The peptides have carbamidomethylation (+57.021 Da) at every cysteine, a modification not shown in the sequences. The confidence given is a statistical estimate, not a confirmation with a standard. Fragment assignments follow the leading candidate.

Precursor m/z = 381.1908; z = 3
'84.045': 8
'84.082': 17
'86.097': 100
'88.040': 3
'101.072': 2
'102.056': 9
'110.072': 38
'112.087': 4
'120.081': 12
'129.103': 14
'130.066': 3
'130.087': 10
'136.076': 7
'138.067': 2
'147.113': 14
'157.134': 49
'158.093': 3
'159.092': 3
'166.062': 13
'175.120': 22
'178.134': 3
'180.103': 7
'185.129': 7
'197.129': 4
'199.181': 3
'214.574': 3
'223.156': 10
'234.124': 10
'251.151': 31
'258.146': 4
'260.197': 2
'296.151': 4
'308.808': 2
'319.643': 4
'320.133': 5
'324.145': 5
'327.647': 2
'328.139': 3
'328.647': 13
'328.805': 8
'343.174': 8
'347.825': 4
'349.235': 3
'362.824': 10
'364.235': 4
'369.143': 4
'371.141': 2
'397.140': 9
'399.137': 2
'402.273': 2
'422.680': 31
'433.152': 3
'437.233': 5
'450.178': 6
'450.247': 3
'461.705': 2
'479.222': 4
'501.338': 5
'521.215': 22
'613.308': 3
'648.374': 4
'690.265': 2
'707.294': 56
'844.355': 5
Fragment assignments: [(86.097, "immonium L/I"), (88.040, "immonium D"), (110.072, "immonium H"), (112.087, "immonium R-NH3"), (157.134, "a2"), (158.093, "y1-NH3"), (159.092, "immonium W"), (175.120, "y1"), (185.129, "b2"), (223.156, "internal LH-CO"), (251.151, "internal LH"), (296.151, "internal HW-CO"), (324.145, "internal HW"), (364.235, "internal LLH"), (422.680, "y6++"), (433.152, "y3-NH3"), (437.233, "internal LHW"), (450.178, "y3"), (479.222, "y7++"), (521.215, "y4"), (690.265, "y5-NH3"), (707.294, "y5"), (844.355, "y6")]
Suggested sequence: ALLHWACDR
Posterior probability: 99%
Close rivals: none in contention
Theoretical neutral mass: 1140.5498 Da | Share of listed intensity explained: 63% | Bond coverage: 6 of 8 | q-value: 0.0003 | Protein's organism: Homo sapiens | Measured neutral mass: 1140.551 Da | Order taken from the database: A1-L2, C7-D8

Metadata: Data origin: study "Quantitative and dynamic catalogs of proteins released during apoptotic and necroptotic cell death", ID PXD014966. Biological source: Homo sapiens. Conditions of this sample: time: 7 h; method: label-free. Enzymatic digestion was performed using trypsin. Fragmentation method: HCD.